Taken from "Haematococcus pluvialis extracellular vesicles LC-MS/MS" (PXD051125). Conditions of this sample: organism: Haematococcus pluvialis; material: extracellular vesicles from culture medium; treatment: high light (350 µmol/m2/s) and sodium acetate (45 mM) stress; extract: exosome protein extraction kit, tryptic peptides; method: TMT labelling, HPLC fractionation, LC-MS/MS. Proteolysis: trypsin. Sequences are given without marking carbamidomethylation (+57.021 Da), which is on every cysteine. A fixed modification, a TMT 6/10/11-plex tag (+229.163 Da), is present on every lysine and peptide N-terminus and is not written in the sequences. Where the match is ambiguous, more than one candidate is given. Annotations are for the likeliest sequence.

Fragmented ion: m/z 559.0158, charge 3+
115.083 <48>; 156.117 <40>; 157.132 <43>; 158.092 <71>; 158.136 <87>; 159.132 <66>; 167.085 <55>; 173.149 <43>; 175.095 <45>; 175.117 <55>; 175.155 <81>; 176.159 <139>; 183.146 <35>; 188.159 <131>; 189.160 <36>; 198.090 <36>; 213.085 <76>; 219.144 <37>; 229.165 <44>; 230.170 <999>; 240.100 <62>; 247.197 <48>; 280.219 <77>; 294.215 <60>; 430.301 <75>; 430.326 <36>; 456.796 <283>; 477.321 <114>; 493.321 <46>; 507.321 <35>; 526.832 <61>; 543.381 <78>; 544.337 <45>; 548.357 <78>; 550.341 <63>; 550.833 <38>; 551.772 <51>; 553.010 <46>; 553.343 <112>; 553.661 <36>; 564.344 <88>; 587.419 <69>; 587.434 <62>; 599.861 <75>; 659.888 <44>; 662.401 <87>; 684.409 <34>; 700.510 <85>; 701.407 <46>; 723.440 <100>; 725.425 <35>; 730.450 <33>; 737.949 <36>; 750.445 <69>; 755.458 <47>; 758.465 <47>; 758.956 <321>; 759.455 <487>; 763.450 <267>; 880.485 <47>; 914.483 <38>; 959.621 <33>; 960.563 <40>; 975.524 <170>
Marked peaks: {"y2": 477.32, "y3": 548.36, "y4": 662.40, "y5": 763.45, "y7": 975.52, "b1": 587.43, "b1++": 294.22, "b2": 700.51, "b4++": 456.80, "b5++": 507.32, "b6++": 564.34, "b7++": 599.86, "parent-H2O+++": 553.01, "parent-NH3+++": 553.34, "tag ion": 230.17}
Sequences that fit:
  KLPDTNATK (0.99)
Modified residues: only the fixed ones
Molecular formula: C66[13C]12H134N15[15N]3O21
Precursor mass error: -1.7 ppm
Explained intensity: 43%
Bond coverage: 6 of 8
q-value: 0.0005
Precursor neutral mass: 1674.026 Da